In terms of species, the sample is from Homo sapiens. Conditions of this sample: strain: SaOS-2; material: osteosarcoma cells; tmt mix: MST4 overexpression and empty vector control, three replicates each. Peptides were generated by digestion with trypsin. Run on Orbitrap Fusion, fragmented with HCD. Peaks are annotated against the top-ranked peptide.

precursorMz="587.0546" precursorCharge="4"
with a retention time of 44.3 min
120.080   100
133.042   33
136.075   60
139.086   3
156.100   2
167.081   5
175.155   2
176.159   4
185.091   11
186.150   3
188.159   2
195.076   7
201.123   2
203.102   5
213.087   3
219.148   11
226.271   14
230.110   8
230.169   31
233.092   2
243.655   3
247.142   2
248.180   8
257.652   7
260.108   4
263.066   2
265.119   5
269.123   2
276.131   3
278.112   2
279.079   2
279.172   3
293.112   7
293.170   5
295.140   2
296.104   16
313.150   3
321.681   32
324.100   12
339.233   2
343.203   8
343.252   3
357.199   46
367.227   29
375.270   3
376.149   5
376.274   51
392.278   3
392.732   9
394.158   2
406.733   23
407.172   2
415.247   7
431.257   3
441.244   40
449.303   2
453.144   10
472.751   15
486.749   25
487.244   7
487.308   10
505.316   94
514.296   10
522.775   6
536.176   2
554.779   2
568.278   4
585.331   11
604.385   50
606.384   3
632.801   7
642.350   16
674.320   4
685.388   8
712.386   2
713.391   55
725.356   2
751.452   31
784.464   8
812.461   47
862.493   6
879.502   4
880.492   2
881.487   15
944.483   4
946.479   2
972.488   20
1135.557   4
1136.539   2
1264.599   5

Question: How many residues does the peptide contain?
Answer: Residues: 16.

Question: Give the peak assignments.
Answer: y1 +K[+229.1629] at 376.274 | y2 +E at 505.316 | y3 +V at 604.385 | y4 +F at 751.452 | b1 +[+229.1629]-H at 367.227 | b2 +F at 514.296 | b2(2+) at 257.652 | b3 +A at 585.331 | b3(2+) at 293.170 | b4 +G at 642.350 | b4(2+) at 321.681 | b5 +A at 713.391 | b5(2+) at 357.199 | b6 +V at 812.461 | b6(2+) at 406.733 | b7 +C[+57.0215] at 972.488 | b7(2+) at 486.749 | b8 +Y at 1135.557 | b8(2+) at 568.278 | b9 +E at 1264.599 | b9(2+) at 632.801 | y2-H2O at 487.308 | y5-H2O(2+) at 431.257 | b10-H2O(2+) at 674.320 | a1 at 339.233 | a6 at 784.464 | int TT-H2O at 185.091 | int TT at 203.102 | int FV-CO at 219.148 | int FV at 247.142 | int VC[+57.0215] at 260.108 | int YE-CO at 265.119 | int QF at 276.131 | int YE at 293.112 | int C[+57.0215]Y-CO at 296.104 | int C[+57.0215]Y at 324.100 | int YET-H2O at 376.149 | int YET at 394.158 | int C[+57.0215]YE at 453.144 | immonium F at 120.080 | immonium C(cam) at 133.042 | immonium Y at 136.075 | cleaved tag at 230.169

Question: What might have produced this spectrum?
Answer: [+229.1629]-HFAGAVC[+57.0215]YETTQFVEK[+229.1629] [very high, 99%]

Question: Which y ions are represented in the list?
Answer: y1, y2, y3 and y4.

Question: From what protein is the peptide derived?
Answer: Unconventional myosin-VI (MYO6, Q9UM54), residues 581 to 596.

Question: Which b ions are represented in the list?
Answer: b1, b2, b3, b4, b5, b6, b7, b8 and b9.

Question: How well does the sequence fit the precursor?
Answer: Calc. m/z 587.0555, error -1.5 ppm.